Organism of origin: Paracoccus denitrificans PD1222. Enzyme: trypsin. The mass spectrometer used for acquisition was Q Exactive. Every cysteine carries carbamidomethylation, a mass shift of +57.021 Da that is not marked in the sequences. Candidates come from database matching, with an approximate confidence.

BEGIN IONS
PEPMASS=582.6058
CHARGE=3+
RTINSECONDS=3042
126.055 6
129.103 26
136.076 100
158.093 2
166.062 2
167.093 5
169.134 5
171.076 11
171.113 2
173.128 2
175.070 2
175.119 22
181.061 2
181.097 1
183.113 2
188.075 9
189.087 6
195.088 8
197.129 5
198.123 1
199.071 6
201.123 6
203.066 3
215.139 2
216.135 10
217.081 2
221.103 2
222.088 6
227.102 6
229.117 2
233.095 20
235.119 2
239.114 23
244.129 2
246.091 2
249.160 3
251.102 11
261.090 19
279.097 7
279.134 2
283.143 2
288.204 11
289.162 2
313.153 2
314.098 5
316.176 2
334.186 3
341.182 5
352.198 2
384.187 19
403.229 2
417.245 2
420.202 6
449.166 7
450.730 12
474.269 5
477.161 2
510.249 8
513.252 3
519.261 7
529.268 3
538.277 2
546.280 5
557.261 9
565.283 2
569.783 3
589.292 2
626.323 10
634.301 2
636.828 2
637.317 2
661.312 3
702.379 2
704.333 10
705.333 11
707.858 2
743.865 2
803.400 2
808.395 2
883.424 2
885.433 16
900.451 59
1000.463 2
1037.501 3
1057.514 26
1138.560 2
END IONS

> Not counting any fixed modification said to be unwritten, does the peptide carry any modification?
None to report.

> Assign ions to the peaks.
imm. Y 136.076; y1-NH3 158.093; internal-PV-CO 169.134; internal-SD-CO 175.070; y1 175.119; a2 189.087; internal-PV 197.129; b2-H2O 199.071; internal-SD 203.066; internal-LT 215.139; b2 217.081; internal-TH-H2O 221.103; internal-HP 235.119; internal-TH 239.114; internal-MN 246.091; internal-DY-CO 251.102; internal-DY 279.097; y4(2+) 279.134; y2 289.162; b3-H2O 314.098; internal-HPV 334.186; internal-LTH 352.198; y3 420.202; y7(2+) 450.730; b4-H2O 477.161; y8(2+) 519.261; y4 557.261; y9(2+) 569.783; y10(2+) 626.323; y5 704.333; y11(2+) 707.858; y6 803.400; y7-NH3 883.424; y7 900.451; y9 1138.560

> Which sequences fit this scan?
1. ESDYLTHPVFHMNR (99%)

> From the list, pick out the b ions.
b2.

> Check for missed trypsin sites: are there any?
Count: 0.

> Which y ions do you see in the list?
y1, y2, y3, y4, y5, y6, y7, y8, y9, y10 and y11.